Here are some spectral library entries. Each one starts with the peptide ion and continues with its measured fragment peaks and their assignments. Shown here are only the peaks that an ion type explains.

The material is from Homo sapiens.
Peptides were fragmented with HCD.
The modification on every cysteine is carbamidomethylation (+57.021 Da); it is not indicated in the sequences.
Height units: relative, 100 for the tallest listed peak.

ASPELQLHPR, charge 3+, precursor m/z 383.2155
110.0721 : 48 H immonium
131.0822 : 36 a2
158.0923 : 2 y1-NH3
159.0771 : 30 b2
175.1195 : 28 y1
199.1086 : 35 int(PE-CO)
215.1399 : 18 int(EL-CO)
223.1570 : 3 int(LH-CO)
225.1241 : 4 int(EL-H2O)
227.1034 : 46 int(PE)
242.1506 : 13 int(LQ)
243.1344 : 6 int(EL)
251.1510 : 9 int(LH)
255.1463 : 10 y2-NH3
272.1729 : 95 y2
317.1799 : 9 y5-NH3++
325.6906 : 3 y5++
330.5237 : 100 y8+++
340.1893 : 10 int(PEL)
353.1829 : 9 int(ELQ-H2O)
371.1920 : 3 int(ELQ)
409.2323 : 43 y3
437.7492 : 19 y7-H2O++
446.7565 : 13 y7++
468.2471 : 14 int(PELQ)
495.2821 : 31 y8++
522.3172 : 45 y4
581.3340 : 10 int(PELQL)
633.3472 : 4 y5-NH3
650.3767 : 47 y5
746.4339 : 3 y6-NH3
763.4597 : 50 y6
892.5009 : 27 y7
Reliability: very high

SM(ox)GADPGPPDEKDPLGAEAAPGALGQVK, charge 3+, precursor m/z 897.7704
129.1021 : 6 y1-H2O
143.0820 : 2 int(AA)
147.1125 : 3 y1
155.0818 : 8 int(PG)
171.0764 : 7 b2-CH4SO
186.0876 : 2 int(GQ)
205.0642 : 3 int(M(ox)G)
226.1187 : 8 int(APG)
228.0981 : 5 b3-CH4SO
235.0749 : 22 b2
240.1343 : 2 int(AAP)
246.1827 : 3 y2
252.1346 : 2 int(PGP)
268.1656 : 5 int(PLG)
274.0861 : 2 b3-H2O
292.0965 : 13 b3
299.1723 : 2 int(LGQ)
310.1396 : 7 int(PPD)
335.1373 : 6 a4
339.2044 : 8 int(PLGA)
345.1226 : 2 b4-H2O
363.1333 : 9 b4
385.2327 : 5 y8++
391.1270 : 4 int(M(ox)GAD)
396.2260 : 4 int(PGALG)
413.2508 : 5 y4-H2O
414.1633 : 9 b5-CH4SO
431.2620 : 17 y4
439.1834 : 4 int(PPDE)
460.1498 : 7 b5-H2O
464.2160 : 11 int(PGPPD)
468.2456 : 5 int(PLGAE)
478.1606 : 27 b5
524.2833 : 14 int(PGALGQ)
544.3474 : 9 y5
567.2809 : 7 int(PPDEK)
614.2238 : 2 b7-H2O
615.3851 : 3 y6
632.2363 : 7 b7
672.4038 : 13 y7
682.3007 : 9 int(PPDEKD)
752.4364 : 6 y8-NH3
769.4590 : 100 y8
840.4972 : 24 y9
911.5336 : 21 y10
1030.5391 : 10 y21++
1040.5728 : 11 y11
1107.5752 : 17 y23++
1111.6074 : 8 y12
1168.6367 : 17 y13
1378.7760 : 14 y15
Reliability: very high